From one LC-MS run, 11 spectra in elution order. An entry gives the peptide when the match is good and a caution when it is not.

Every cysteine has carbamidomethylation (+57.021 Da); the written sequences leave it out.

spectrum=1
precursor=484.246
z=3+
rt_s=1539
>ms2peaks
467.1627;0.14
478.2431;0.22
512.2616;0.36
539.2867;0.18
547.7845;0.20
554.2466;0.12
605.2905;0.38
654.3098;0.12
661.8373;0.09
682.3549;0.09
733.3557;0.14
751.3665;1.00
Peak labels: parent-H2O³⁺ = 478.2431; y10²⁺ = 512.2616; y5 = 539.2867; y11²⁺ = 547.7845; y12²⁺ = 605.2905; y6 = 654.3098; y13²⁺ = 661.8373; b7-H2O = 682.3549; y7-H2O = 733.3557; y7 = 751.3665
Candidate peptides:
#1 QLDASGKPDSFTGK (0.99)
Chemical formula: C62H99N17O23

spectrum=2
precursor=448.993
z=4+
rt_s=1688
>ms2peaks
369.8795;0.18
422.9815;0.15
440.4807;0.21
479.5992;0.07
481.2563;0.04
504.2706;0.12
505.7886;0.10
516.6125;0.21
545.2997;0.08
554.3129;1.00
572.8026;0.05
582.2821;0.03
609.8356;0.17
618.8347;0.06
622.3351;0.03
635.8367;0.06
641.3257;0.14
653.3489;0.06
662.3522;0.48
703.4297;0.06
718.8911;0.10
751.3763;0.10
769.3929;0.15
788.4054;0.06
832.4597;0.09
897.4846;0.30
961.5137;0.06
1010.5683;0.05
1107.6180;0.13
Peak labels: y9³⁺ = 369.8795; y12³⁺ = 479.5992; y4 = 504.2706; y8²⁺ = 505.7886; y9²⁺ = 554.3129; y10-H2O²⁺ = 609.8356; y10²⁺ = 618.8347; y5 = 641.3257; y11-H2O²⁺ = 653.3489; y11²⁺ = 662.3522; int(PIKQHV) = 703.4297; y12²⁺ = 718.8911; y6-H2O = 751.3763; y6 = 769.3929; y7 = 897.4846; y8 = 1010.5683; y9 = 1107.6180
Candidate peptides:
#1 NLELSEPIKQHVEEK (0.99)
Chemical formula: C78H129N21O27

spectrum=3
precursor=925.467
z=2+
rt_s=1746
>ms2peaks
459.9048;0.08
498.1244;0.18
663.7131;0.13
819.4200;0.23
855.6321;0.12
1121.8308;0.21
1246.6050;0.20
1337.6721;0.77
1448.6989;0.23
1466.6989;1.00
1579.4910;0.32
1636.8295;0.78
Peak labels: y12 = 1337.6721; y13-H2O = 1448.6989; y13 = 1466.6989; y15 = 1636.8295
Candidate peptides:
#1 NVAVEGEEMKTTESVVK (0.60)

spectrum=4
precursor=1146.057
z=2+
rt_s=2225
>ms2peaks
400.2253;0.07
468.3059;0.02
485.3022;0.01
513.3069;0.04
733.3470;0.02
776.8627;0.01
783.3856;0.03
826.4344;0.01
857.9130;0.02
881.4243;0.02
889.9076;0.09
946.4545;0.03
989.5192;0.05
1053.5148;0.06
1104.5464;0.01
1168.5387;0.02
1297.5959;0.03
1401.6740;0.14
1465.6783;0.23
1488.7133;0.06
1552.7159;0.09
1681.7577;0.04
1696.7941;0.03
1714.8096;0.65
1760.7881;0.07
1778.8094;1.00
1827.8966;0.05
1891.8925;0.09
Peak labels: b4 = 400.2253; b5 = 513.3069; y13²⁺ = 733.3470; y14²⁺ = 776.8627; y6 = 783.3856; b8 = 826.4344; y16-CH4SO²⁺ = 857.9130; y16²⁺ = 889.9076; y17²⁺ = 946.4545; y9-CH4SO = 989.5192; y9 = 1053.5148; y10-CH4SO = 1104.5464; y10 = 1168.5387; y11 = 1297.5959; y13-CH4SO = 1401.6740; y13 = 1465.6783; y14-CH4SO = 1488.7133; y14 = 1552.7159; y15 = 1681.7577; y16-CH4SO = 1714.8096; y16-H2O = 1760.7881; y16 = 1778.8094; y17-CH4SO = 1827.8966; y17 = 1891.8925
Candidate peptides:
#1 SAIQLPESPAEDGNVGQM[Oxidation]LYR (0.90)
Chemical formula: C97H155N27O35S

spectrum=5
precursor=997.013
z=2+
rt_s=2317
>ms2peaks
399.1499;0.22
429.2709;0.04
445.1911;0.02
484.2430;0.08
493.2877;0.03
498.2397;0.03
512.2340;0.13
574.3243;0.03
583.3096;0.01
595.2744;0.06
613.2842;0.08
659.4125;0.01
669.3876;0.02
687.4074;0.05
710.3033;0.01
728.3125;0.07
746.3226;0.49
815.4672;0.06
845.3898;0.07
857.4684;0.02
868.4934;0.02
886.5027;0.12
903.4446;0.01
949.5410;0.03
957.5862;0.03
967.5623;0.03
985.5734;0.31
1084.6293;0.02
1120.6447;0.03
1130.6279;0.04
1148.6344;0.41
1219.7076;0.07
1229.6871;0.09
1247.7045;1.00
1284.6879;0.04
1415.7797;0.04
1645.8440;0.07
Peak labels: y6-H2O = 728.3125; y6 = 746.3226; y7 = 845.3898; b10-H2O = 1130.6279; b10 = 1148.6344; a11 = 1219.7076; b11-H2O = 1229.6871; b11 = 1247.7045
Candidate peptides:
#1 [Gln->pyro-Glu]-QPVDRLLEITVNNNDRN (0.60)

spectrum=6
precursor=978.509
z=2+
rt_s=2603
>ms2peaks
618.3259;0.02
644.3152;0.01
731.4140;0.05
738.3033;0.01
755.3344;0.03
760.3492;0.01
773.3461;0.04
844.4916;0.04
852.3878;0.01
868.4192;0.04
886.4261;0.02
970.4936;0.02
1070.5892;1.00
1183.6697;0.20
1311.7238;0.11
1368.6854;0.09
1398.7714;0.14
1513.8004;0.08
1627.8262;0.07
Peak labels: y5 = 618.3259; y6 = 731.4140; b8-H2O = 755.3344; b8 = 773.3461; y7 = 844.4916; b9-H2O = 868.4192; b9 = 886.4261; y9 = 1070.5892; y10 = 1183.6697; y11 = 1311.7238; y12 = 1398.7714; y13 = 1513.8004; y14 = 1627.8262
Candidate peptides:
#1 ASGLNDSQIPEILNEISR (0.99)
Chemical formula: C82H138N24O31

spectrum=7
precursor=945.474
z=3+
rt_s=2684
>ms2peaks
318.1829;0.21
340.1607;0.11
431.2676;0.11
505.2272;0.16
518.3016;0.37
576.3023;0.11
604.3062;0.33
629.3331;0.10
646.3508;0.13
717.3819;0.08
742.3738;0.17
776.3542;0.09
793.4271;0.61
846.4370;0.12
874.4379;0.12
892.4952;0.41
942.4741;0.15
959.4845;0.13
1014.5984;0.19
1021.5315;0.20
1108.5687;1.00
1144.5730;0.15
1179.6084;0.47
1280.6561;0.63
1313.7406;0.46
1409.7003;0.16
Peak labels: y4 = 318.1829; int(GPAN) = 340.1607; y5 = 431.2676; b4 = 505.2272; y6 = 518.3016; a5 = 576.3023; b5 = 604.3062; y7-NH3 = 629.3331; y7 = 646.3508; b6 = 717.3819; y8 = 793.4271; y19²⁺ = 874.4379; y9 = 892.4952; b8-NH3 = 942.4741; b8 = 959.4845; y10 = 1021.5315; y11 = 1108.5687; b11 = 1144.5730; y12 = 1179.6084; y13 = 1280.6561; b14-NH3 = 1409.7003
Candidate peptides:
#1 LFEDVLQNGAGPANGATASEVFQSLGGGK (0.99)
Chemical formula: C123H192N34O43

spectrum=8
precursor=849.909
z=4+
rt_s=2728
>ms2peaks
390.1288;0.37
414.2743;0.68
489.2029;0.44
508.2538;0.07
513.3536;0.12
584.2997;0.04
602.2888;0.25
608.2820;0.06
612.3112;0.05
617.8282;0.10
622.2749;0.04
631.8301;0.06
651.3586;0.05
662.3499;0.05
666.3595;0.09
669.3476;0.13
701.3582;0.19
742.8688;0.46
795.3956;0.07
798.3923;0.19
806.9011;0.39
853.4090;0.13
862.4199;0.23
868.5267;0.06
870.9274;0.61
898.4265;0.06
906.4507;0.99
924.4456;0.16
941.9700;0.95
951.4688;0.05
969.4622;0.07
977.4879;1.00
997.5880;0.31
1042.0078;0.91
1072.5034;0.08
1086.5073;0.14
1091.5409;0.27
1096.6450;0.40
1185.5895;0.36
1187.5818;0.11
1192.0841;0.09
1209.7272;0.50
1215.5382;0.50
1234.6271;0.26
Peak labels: b5 = 508.2538; y10²⁺ = 612.3112; y12²⁺ = 742.8688; y13-NH3²⁺ = 798.3923; y13²⁺ = 806.9011; y14-NH3²⁺ = 862.4199; y14²⁺ = 870.9274; y15²⁺ = 906.4507; y16²⁺ = 941.9700; y17²⁺ = 977.4879; y18²⁺ = 1042.0078; b11 = 1086.5073; y19²⁺ = 1091.5409; b12 = 1215.5382
Candidate peptides:
#1 GFGFVTM[Oxidation]STAAEVEAAAQQFNGYEFEGRPLR (0.90)
Chemical formula: C151H222N40O48S

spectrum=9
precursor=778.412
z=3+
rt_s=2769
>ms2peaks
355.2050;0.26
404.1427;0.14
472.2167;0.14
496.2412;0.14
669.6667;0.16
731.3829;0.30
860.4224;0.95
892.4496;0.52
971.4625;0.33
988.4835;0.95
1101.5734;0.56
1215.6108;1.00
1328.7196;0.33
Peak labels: y3-H2O = 355.2050; int(SSND) = 404.1427; y6 = 731.3829; y7 = 860.4224; b8 = 892.4496; y8-NH3 = 971.4625; y8 = 988.4835; y9 = 1101.5734; y10 = 1215.6108; b12-NH3 = 1328.7196
Candidate peptides:
#1 VYLSSNDLLLNLQEMNLEPK (0.90)
Chemical formula: C103H169N25O34S

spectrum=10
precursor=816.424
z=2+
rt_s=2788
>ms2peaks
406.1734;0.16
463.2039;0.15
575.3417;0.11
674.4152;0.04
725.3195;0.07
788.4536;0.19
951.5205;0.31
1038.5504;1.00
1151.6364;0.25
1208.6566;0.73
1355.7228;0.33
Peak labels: b3-H2O = 406.1734; b4-H2O = 463.2039; y5 = 575.3417; y6 = 674.4152; y7 = 788.4536; y8 = 951.5205; y9 = 1038.5504; y10 = 1151.6364; y11 = 1208.6566; y12 = 1355.7228
Candidate peptides:
#1 EFFGLSYNVLDSLK (0.99)
Chemical formula: C77H114N16O23

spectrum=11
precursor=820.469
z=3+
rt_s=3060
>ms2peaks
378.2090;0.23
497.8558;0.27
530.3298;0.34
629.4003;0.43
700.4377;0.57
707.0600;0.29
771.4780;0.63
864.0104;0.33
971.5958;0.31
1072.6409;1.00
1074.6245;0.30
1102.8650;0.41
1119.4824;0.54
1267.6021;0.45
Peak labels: y4 = 530.3298; y5 = 629.4003; y6 = 700.4377; y7 = 771.4780; y9 = 971.5958; y10 = 1072.6409
Candidate peptides:
#1 LDSTVISQPAIYVTSLAAVELLR (0.90)
Chemical formula: C111H187N27O35

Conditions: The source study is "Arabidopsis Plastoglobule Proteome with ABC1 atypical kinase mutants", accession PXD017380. Organism: Arabidopsis thaliana. Digested with trypsin. Mass spectrometer used: Q Exactive.